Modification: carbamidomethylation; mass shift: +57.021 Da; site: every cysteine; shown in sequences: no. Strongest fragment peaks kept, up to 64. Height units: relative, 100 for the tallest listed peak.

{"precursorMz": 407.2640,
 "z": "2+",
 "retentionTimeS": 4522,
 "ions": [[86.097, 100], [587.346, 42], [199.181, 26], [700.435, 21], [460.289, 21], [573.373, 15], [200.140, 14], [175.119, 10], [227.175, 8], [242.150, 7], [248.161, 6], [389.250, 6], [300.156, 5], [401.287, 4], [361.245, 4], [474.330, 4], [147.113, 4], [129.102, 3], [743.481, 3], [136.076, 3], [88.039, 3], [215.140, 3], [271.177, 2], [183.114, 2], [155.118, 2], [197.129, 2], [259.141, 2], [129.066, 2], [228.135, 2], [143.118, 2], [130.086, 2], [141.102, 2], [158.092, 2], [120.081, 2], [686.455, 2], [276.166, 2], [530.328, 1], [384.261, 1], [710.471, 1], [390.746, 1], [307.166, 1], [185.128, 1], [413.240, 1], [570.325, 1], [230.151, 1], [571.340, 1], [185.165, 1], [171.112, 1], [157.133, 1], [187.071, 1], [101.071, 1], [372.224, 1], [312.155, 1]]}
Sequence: LLGELLR, 50% / ILGELIR, 50%
I/L variants: identical fragment masses.
Neutral mass: 812.513 Da
Matched peaks for the first candidate: Imm-L/I 86.097; LG-CO internal 143.118; y1-NH3 158.092; LG internal 171.112; y1 175.119; GE internal 187.071; a2 199.181; b2 227.175; y2-NH3 271.177; LGE internal 300.156; y3-NH3 384.261; y3 401.287; b4 413.240; y4 530.328; y5-NH3 570.325; y5 587.346; y6 700.435
Probable second peptide in the scan: AGLLALTR (2+, m/z 407.76): b2 129.066; b3 242.150; y2 276.166; y3 389.250; y4 460.289; y5 573.373; y6 686.455; y7 743.481

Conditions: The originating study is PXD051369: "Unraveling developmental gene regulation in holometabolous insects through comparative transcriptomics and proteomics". Sample from Bombyx mori. The sample: material: whole animal; time: egg, freshly laid (white); stage: egg. The peptides result from digestion with trypsin. Instrument and fragmentation method: Orbitrap Exploris 480, HCD.